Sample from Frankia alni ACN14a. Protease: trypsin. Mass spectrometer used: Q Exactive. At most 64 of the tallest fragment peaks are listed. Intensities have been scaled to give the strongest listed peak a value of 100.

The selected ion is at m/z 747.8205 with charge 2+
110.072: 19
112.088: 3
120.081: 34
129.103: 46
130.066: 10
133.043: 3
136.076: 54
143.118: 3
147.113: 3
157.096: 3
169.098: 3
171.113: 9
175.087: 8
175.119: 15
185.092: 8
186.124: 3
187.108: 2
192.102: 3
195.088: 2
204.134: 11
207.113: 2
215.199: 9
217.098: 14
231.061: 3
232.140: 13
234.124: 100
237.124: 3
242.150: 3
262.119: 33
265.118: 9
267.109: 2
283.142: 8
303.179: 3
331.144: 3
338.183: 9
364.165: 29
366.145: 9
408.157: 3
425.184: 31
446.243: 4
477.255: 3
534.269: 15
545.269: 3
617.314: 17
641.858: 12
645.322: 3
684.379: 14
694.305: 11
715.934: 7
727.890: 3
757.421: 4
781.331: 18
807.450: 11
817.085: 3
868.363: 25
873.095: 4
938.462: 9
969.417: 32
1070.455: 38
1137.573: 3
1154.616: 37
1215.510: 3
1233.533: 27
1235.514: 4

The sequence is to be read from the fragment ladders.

Taking the precursor at m/z 747.8205 with its charge of 2+, we get a neutral mass of 1493.626 Da.

y ladder, starting at 19.018 for water plus a proton, read from the C-terminus:
y1 147.113: +128.095 = K
y2 204.134: +57.021 = G
y3 364.165: +160.031 = C(+57.02)
y4 477.255: +113.090 = L/I
y5 534.269: +57.014 = G
y6 694.305: +160.036 = C(+57.02)
y7 781.331: +87.026 = S
y8 868.363: +87.032 = S
y9 969.417: +101.054 = T
y10 1070.455: +101.038 = T
y11 1233.533: +163.078 = Y
How far from the last y ion to MH+? 261.10 = a gap that may be F + N (this step gives no order)

b ladder as read from the N-terminus, with a proton (1.007) as the base:
b2 262.119: +261.112 = a gap that may be F + N (this step gives no order)
b3 425.184: +163.065 = Y

What the steps support is [261.112]YTTSSC(+57.02)GLC(+57.02)GK; they leave the rest open. L is written for L/I.

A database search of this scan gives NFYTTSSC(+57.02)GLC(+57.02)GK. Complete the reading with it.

Gap 261.112 -> NF (261.111)
Peptide mass: 1493.628 Da (calculated).

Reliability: 99%
Peak assignments: 234.124 [a2] | 136.076 [imm. Y] | 129.103 [y1-18] | 1070.455 [y10] | 120.081 [imm. F] | 262.119 [b2] | 969.417 [y9] | 425.184 [b3] | 364.165 [y3] | 1233.533 [y11] | 868.363 [y8] | 781.331 [y7] | 534.269 [y5] | 204.134 [y2] | 694.305 [y6] | 265.118 [int YT] | 171.113 [int GL] | 408.157 [b3-17] | 237.124 [int YT-28] | 186.124 [y2-18] | 147.113 [y1] | 133.043 [imm. C(cam)] | 331.144 [int C(+57.02)GL] | 1215.510 [y11-18] | 477.255 [y4] | 143.118 [int GL-28] | 187.108 [y2-17]